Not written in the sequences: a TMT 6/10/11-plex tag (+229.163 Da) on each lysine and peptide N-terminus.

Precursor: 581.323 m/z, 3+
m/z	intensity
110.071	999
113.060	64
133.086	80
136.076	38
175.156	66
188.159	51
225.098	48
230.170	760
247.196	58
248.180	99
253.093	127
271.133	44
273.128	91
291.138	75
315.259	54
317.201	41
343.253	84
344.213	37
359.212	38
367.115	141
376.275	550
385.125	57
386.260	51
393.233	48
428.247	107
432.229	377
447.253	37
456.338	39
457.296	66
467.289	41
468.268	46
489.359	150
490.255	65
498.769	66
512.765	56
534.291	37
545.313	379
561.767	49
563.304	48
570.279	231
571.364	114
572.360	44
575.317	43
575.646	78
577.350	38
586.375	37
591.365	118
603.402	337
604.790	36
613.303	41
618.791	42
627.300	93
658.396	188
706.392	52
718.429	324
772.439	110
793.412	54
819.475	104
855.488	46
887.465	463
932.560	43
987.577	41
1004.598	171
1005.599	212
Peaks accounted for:
y1+	376.275
y2+	489.359
y3+	603.402
y4+	718.429
y5+	855.488
y5++	428.247
b1+	317.201
b2+	432.229
b3+	545.313
b4+	658.396
b5+	772.439
b6+	887.465
b7++	512.765
b8++	570.279
b9++	627.300
y3-NH3+	586.375
b8-NH3++	561.767
b9-NH3++	618.791
precursor-H2O+++	575.317
precursor-NH3+++	575.646
int(DH-CO)	225.098
int(DH)	253.093
imm. H	110.071
intact tag	230.170
Candidate: SDIINDHDNIK
Posterior probability: 0.99
Runners-up: none in contention
Chemical formula: C69[13C]8H126N18[15N]2O25
Calculated monoisotopic mass: 1740.9412 Da
Matched intensity: 68%
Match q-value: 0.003
Species: Plasmodium falciparum
Measured neutral mass: 1740.947 Da

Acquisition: This one is from Plasmodium falciparum. Experimental condition: material: schizont-infected erythrocytes; genotype: PfAIP-2xFKBP-GFP with mCherry-FRB-BirA* ligase; extract: streptavidin enrichment of biotinylated proteins; method: TMT labelling, nanoLC-MS/MS Q Exactive Plus, positive DDA; mixed samples: rapalog-treated and untreated. The protease used was trypsin.